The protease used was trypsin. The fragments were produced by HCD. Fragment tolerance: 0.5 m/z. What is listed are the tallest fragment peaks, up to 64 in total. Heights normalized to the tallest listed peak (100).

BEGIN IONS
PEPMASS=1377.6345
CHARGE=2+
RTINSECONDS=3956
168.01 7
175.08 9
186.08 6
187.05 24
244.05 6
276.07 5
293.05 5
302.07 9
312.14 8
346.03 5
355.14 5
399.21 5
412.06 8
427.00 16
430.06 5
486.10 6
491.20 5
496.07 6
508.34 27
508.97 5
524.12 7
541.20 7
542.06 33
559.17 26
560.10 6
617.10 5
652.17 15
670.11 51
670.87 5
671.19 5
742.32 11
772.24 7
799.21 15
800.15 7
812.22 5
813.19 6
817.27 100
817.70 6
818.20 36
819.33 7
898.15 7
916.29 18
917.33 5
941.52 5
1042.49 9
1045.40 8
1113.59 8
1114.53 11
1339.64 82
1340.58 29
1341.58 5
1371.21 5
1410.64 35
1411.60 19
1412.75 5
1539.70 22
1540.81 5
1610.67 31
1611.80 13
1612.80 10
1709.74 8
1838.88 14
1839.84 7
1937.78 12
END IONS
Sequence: (-17.03)-QEGEDQFVEVAEAPEATQASFPVHR
P(correct): 99%
PTMs: cyclisation to pyroglutamate on the N-terminus
Monoisotopic mass: 2753.2569 Da
Matched intensity: 70%
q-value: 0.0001
Peak assignments: 817.27 b7, 1339.64 y12, 670.11 b6, 1410.64 y13, 542.06 b5, 1610.67 y15, 1340.58 y12 isotope, 508.34 y4, 1539.70 y14, 1411.60 y13 isotope, 916.29 b8, 427.00 b4, 799.21 b7-H2O, 652.17 b6-H2O, 1838.88 y17, 1611.80 y15 isotope, 1937.78 y18, 742.32 y6, 175.08 y1, 1042.49 y9, 1113.59 y10, 312.14 y2, 1045.40 b9, 1709.74 y16, 524.12 b5-H2O, 1839.84 y17 isotope, 898.15 b8-H2O, 941.52 y8, 399.21 a4, 917.33 b8 isotope, 1540.81 y14 isotope, 491.20 y4-NH3